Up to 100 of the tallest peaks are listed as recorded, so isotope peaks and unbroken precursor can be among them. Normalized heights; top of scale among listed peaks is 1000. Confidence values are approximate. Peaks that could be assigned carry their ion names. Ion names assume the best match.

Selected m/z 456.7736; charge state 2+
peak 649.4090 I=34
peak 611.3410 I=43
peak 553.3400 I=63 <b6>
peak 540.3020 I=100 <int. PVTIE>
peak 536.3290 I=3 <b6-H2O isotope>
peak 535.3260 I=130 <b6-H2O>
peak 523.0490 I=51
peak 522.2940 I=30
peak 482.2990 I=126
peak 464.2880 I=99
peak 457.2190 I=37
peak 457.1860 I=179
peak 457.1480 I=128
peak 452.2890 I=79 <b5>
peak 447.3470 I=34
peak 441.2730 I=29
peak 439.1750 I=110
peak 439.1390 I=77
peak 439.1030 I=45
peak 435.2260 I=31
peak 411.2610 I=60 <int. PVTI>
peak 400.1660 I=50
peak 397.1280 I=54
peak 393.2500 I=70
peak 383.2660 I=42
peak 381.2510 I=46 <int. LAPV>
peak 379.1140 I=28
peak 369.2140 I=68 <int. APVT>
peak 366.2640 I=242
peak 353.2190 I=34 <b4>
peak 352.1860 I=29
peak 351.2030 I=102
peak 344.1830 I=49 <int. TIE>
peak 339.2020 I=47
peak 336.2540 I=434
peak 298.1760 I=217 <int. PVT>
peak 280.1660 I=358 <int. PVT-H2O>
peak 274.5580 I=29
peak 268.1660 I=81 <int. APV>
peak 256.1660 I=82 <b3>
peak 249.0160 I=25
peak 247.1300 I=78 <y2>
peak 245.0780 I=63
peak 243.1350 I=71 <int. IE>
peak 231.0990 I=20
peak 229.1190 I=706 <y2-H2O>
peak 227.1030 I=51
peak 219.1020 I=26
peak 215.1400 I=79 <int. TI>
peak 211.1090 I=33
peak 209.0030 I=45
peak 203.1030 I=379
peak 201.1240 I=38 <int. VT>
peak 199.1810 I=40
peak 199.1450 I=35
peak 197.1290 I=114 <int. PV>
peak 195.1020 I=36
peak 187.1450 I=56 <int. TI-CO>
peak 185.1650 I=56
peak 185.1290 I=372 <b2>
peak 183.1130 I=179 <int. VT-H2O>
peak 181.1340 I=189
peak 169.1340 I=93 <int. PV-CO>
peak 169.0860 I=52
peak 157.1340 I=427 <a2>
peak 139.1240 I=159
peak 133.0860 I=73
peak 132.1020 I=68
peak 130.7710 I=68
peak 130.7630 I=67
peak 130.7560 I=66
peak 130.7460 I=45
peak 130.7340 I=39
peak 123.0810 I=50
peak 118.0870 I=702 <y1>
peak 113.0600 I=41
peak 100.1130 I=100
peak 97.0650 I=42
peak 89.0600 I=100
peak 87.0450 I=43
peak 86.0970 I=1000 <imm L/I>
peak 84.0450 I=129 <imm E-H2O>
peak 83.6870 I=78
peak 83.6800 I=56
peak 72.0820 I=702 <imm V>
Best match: ALAPVTIEV, probability 99%
Modified residues: none | Calculated mass: 911.5328 Da | Matched intensity: 59% | Bond coverage: 7 of 8 | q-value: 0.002 | From protein: Protocadherin-16 (DCHS1, Q96JQ0) | Species: Homo sapiens | Precursor neutral mass: 911.533 Da | Order taken from the database: A1-L2

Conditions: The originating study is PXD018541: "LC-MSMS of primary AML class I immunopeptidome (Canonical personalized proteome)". The sample was taken from Homo sapiens. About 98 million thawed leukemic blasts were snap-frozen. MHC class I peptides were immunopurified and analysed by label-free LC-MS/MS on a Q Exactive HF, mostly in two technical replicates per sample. Sample conditions: material: leukemic blasts; clinical group: acute myeloid leukemia; extract: MHC class I peptides. No enzymatic digestion preceded the measurement of these peptides. For these measurements the instrument was Q Exactive HF.